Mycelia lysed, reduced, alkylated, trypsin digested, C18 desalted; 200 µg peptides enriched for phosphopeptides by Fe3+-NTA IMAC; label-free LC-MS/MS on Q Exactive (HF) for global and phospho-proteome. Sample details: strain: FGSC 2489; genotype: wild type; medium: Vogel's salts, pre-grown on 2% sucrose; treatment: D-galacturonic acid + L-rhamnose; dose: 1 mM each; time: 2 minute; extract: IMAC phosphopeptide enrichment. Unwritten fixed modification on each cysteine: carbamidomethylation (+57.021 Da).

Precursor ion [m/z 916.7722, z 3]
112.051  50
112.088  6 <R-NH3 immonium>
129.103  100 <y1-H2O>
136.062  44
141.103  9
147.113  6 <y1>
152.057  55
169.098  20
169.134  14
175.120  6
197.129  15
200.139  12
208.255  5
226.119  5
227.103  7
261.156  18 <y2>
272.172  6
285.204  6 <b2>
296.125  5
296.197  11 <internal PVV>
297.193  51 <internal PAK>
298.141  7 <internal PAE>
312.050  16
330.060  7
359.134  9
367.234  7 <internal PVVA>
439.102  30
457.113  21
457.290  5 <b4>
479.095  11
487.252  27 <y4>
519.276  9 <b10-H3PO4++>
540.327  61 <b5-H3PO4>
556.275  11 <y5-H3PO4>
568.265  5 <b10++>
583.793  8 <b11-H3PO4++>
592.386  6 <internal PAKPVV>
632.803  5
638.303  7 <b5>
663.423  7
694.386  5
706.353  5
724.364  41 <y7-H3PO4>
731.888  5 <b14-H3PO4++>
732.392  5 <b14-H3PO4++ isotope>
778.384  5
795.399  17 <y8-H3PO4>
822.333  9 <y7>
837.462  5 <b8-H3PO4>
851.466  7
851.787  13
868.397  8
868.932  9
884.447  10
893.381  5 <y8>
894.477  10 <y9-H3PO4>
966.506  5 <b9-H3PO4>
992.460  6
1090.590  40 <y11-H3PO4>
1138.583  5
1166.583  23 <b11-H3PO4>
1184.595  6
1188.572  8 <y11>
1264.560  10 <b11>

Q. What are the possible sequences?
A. RKTAT[Phospho]PAEEAEPAKPVVAPAS[Phospho]PENK
Reliability: 90%
Not ruled out: RKT[Phospho]ATPAEEAEPAKPVVAPAS[Phospho]PENK 5%

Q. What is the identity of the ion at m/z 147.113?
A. Ion: y1. m/z: 147.113. Corresponds to the last residue (K), charge 1+.